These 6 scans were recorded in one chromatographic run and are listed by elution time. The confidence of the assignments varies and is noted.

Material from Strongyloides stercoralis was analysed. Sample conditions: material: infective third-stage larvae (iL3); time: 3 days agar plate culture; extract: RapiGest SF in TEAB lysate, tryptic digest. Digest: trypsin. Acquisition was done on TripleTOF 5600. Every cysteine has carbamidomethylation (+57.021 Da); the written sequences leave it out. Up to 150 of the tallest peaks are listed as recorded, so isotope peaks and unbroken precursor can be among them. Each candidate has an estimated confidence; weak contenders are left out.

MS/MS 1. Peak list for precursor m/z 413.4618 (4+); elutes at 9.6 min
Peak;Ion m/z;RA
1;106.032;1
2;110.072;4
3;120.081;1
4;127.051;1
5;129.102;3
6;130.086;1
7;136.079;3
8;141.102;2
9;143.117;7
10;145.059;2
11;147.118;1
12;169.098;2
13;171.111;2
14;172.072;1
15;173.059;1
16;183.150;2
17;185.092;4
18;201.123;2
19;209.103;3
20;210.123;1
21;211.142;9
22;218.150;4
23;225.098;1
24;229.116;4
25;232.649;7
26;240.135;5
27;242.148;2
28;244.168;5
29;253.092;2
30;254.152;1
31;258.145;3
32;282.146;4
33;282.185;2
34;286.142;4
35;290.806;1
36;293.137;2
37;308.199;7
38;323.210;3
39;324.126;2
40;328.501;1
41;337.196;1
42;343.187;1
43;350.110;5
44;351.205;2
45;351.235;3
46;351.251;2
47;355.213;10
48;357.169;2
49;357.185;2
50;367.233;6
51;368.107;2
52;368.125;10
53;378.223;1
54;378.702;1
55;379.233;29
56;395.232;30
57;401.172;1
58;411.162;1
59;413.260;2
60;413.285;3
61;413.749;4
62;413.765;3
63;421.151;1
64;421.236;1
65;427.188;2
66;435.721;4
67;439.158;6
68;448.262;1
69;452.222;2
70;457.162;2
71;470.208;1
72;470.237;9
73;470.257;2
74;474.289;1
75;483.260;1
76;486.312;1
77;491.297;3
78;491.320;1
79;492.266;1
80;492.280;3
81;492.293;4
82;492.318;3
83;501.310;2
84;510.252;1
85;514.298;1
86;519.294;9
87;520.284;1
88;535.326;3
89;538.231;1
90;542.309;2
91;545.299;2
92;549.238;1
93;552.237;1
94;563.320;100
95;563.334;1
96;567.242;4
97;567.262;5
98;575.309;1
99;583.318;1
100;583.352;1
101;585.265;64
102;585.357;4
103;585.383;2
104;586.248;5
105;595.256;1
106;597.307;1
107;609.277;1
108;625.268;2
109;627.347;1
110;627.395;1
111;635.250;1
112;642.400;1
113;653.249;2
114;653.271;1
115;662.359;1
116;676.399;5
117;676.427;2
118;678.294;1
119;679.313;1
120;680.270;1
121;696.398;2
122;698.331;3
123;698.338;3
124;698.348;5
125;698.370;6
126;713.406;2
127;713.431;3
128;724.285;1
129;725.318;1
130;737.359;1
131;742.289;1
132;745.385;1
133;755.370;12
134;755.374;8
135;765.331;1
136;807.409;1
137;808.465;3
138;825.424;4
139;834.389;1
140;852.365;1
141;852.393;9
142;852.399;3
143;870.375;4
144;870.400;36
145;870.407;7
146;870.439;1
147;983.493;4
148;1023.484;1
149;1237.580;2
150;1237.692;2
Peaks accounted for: nothing assigned
Putative IDs: no reliable match

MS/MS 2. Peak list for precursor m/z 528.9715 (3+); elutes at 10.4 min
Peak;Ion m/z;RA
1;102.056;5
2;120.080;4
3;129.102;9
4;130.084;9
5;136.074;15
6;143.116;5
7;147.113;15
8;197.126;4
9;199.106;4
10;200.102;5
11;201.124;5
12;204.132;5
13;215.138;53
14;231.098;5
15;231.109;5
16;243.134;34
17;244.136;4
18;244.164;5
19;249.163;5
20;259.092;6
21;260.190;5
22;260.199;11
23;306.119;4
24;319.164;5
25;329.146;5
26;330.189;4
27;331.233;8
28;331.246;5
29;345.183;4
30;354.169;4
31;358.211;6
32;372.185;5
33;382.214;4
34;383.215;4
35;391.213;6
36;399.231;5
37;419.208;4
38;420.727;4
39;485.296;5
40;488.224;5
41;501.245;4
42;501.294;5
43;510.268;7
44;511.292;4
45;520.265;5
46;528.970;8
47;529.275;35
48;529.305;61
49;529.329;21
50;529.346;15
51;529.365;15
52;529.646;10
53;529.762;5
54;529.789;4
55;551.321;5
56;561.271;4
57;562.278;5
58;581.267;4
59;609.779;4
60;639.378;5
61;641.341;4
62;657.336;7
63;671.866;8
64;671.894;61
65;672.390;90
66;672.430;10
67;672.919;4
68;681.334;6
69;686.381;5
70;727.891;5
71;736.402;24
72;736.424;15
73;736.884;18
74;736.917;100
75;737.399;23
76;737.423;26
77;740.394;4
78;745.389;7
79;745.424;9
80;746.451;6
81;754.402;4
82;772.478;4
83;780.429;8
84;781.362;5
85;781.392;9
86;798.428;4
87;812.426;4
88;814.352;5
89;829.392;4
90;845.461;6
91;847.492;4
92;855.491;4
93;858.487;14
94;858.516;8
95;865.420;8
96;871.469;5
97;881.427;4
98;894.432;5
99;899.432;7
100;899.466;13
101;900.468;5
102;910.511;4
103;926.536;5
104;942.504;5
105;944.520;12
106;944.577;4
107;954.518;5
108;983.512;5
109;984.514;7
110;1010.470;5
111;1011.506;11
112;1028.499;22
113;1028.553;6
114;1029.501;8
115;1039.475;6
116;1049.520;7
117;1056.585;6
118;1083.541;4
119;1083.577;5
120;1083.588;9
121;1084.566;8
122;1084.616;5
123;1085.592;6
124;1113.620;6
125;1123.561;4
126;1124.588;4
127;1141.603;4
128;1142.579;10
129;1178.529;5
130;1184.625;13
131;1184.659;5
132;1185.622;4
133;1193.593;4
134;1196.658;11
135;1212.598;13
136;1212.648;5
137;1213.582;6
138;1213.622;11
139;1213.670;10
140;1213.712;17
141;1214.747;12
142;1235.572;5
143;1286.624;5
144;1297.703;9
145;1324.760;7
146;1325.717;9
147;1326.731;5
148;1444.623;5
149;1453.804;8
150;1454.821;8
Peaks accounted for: 102.056 -> imm. E, 129.102 -> y1-H2O, 130.084 -> y1-NH3, 147.113 -> y1, 215.138 -> a2, 243.134 -> b2, 244.136 -> b2 isotope, 260.199 -> y2, 331.233 -> y3, 354.169 -> b3-H2O, 528.970 -> precursor^3, 671.894 -> y12^2, 672.390 -> y12^2 isotope, 727.891 -> y13-NH3^2, 736.402 -> y13^2, 746.451 -> y7, 847.492 -> y8, 926.536 -> y9-H2O, 1123.561 -> b10-H2O, 1141.603 -> b10, 1213.712 -> y11, 1324.760 -> y12-H2O, 1325.717 -> b12, 1326.731 -> b12 isotope, 1453.804 -> y13-H2O
Putative IDs:
1) IEEIRPTTNSLAIK [high]
Formula: C69H121N19O23
Calculated monoisotopic mass: 1583.8883 Da
Share of listed intensity explained: 28%
Bond coverage: 9 of 13

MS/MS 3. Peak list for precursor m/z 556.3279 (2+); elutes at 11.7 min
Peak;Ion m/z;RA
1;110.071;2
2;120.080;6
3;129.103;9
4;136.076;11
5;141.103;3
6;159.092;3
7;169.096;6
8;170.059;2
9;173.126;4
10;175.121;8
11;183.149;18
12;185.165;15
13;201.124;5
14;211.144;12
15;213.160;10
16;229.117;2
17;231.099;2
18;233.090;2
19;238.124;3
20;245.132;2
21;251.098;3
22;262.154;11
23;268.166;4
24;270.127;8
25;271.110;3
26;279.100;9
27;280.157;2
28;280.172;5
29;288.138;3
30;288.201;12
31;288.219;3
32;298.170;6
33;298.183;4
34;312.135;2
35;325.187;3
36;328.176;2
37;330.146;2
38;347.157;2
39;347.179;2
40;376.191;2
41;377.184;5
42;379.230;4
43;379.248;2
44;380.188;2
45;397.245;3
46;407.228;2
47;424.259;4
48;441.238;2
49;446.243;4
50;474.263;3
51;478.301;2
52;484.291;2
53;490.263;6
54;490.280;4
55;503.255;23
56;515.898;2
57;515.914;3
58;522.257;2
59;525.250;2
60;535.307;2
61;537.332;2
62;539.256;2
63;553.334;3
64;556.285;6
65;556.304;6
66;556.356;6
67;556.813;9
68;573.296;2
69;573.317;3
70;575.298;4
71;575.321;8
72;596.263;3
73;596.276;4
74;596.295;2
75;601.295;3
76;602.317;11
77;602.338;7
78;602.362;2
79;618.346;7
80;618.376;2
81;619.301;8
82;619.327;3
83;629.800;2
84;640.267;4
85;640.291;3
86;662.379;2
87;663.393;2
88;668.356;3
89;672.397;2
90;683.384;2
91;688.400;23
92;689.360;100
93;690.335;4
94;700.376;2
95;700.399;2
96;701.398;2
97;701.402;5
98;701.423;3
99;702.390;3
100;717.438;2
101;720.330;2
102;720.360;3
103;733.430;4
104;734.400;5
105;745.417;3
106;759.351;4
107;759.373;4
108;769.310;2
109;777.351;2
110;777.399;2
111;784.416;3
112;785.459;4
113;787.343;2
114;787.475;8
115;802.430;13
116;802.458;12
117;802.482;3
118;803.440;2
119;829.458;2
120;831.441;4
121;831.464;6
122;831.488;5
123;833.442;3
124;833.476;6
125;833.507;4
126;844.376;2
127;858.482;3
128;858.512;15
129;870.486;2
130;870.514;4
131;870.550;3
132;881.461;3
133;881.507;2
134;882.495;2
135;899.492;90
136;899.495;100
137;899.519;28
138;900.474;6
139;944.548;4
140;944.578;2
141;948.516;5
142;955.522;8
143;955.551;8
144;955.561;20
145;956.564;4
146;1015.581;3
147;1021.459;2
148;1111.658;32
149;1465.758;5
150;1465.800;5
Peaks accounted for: 175.121 -> y1, 185.165 -> a2, 213.160 -> b2, 330.146 -> y3-NH3, 397.245 -> int. PLSV, 441.238 -> y9-H2O^2, 446.243 -> y4, 503.255 -> y5, 553.334 -> int. PLSVGV, 602.317 -> y6, 689.360 -> y7, 784.416 -> y8-H2O, 802.430 -> y8, 803.440 -> y8 isotope, 899.495 -> y9
Putative IDs:
1) VIPLSVGVGDR [high]
Formula: C49H86N14O15
Calculated monoisotopic mass: 1110.6397 Da
Share of listed intensity explained: 29%
Bond coverage: 7 of 10

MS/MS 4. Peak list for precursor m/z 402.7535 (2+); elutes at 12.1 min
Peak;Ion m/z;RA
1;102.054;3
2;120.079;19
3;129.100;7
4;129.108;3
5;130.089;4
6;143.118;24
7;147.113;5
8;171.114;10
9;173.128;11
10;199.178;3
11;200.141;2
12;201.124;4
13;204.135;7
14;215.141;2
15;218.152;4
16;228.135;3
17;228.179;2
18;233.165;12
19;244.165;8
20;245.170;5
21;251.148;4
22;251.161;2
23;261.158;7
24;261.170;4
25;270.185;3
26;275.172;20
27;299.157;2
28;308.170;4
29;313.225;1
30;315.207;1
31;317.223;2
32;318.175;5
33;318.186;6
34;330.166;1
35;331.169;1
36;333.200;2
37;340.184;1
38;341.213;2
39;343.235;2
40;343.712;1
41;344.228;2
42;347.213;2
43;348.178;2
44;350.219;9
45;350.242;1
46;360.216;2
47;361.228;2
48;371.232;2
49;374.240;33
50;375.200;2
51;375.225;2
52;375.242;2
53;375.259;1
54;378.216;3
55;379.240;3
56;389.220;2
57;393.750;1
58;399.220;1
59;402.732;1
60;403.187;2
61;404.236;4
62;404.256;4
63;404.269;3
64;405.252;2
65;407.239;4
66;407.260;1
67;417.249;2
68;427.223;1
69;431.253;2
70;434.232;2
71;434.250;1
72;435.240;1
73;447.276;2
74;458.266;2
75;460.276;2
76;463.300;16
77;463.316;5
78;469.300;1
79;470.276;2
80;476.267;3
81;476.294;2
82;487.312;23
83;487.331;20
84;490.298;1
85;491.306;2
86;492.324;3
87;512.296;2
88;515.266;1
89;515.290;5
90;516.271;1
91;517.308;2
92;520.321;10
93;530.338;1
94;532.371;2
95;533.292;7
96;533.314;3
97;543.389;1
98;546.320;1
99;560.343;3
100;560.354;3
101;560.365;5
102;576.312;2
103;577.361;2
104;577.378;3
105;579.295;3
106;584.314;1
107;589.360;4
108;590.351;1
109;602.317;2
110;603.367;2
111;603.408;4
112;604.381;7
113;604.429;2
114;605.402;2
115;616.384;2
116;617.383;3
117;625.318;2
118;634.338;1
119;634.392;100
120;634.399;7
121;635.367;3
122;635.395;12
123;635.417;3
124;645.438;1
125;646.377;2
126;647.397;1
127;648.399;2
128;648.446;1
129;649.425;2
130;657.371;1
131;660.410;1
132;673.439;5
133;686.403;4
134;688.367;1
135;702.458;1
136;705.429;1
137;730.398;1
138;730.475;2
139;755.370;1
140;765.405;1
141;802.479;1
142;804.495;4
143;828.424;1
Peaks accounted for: 120.079 -> imm. F, 130.089 -> y1-NH3, 143.118 -> a2, 147.113 -> y1, 171.114 -> b2, 200.141 -> y2-H2O, 201.124 -> y2-NH3, 218.152 -> y2, 228.135 -> int. VGA, 233.165 -> int. LF-CO, 244.165 -> y5^2, 261.158 -> int. LF, 275.172 -> y3, 318.186 -> b3, 374.240 -> y4, 375.242 -> y4 isotope, 393.750 -> precursor-H2O^2, 417.249 -> int. FIVG, 487.331 -> y5, 530.338 -> b5, 634.392 -> y6, 635.395 -> y6 isotope, 804.495 -> precursor
Putative IDs:
1) GLFIVGAK [high]
Formula: C39H65N9O9
Calculated monoisotopic mass: 803.4905 Da
Share of listed intensity explained: 47%
Bond coverage: 6 of 7
Protein match: 3-ketoacyl-CoA thiolase, mitochondrial (A0A0K0EH02)
Residues: 7-14

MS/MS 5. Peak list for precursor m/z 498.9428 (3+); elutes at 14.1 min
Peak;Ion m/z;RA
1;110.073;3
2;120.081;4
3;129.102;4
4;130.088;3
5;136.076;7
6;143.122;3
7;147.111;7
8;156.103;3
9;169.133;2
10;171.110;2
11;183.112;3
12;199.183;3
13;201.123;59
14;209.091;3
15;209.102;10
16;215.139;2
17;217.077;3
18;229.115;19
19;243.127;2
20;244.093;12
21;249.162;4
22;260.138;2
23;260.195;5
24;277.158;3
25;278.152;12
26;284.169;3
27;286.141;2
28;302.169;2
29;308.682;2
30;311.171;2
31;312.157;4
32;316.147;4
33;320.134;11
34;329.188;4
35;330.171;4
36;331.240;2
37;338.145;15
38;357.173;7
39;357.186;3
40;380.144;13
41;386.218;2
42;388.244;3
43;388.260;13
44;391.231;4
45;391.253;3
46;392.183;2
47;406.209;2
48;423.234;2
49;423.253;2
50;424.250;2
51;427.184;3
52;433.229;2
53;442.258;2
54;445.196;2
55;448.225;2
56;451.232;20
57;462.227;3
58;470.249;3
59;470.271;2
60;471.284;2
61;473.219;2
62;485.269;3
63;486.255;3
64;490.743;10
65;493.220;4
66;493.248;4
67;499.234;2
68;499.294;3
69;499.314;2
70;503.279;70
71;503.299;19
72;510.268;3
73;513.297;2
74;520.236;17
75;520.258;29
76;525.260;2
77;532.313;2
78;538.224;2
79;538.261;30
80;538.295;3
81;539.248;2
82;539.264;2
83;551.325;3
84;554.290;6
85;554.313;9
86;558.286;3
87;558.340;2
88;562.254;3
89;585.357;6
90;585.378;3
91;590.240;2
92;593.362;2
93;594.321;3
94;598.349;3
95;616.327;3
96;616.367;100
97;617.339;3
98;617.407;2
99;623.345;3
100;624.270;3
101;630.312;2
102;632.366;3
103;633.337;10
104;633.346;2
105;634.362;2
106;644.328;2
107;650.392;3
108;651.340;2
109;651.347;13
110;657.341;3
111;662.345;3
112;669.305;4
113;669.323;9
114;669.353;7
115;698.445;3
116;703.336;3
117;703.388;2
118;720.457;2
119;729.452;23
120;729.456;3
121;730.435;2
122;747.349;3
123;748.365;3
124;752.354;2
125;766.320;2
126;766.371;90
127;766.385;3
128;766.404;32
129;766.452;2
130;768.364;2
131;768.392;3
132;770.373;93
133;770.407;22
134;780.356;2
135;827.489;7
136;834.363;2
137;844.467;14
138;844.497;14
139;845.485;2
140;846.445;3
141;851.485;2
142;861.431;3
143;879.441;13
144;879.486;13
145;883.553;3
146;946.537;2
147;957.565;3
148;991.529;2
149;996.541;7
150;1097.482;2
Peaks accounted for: nothing assigned
Putative IDs: unknown

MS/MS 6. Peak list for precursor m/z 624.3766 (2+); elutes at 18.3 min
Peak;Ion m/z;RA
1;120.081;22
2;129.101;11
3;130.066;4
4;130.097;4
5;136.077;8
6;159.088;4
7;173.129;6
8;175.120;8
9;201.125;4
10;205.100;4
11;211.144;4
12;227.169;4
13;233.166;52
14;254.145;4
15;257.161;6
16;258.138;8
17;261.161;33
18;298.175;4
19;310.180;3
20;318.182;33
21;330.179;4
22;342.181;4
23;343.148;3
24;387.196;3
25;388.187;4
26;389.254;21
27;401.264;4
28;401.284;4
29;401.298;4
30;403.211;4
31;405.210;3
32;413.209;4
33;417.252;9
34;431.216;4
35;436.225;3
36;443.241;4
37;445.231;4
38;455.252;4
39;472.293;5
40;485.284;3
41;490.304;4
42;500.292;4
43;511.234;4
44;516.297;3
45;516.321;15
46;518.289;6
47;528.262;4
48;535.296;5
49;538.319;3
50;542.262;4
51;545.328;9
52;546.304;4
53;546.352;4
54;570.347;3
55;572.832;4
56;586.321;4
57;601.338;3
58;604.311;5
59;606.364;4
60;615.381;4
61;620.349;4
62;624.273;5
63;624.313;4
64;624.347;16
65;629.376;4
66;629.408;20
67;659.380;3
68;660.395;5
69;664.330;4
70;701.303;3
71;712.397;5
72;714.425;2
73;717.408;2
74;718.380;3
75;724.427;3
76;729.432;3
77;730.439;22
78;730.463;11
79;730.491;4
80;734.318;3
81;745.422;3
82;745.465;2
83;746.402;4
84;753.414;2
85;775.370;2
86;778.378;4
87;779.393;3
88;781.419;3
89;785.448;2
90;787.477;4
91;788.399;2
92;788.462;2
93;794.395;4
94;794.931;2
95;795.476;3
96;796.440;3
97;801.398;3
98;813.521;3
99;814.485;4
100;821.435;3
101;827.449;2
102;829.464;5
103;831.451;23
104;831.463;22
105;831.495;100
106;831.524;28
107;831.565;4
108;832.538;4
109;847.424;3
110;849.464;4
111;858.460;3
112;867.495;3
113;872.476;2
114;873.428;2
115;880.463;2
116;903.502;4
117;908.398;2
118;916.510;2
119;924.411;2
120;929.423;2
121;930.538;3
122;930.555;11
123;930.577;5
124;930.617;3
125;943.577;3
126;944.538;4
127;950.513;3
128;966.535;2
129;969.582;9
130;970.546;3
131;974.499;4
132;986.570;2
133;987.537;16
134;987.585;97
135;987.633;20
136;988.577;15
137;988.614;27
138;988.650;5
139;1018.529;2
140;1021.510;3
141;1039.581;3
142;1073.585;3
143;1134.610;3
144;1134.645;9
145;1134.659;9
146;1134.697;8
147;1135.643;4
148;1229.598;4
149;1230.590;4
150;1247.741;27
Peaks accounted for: nothing assigned
Putative IDs: no reliable match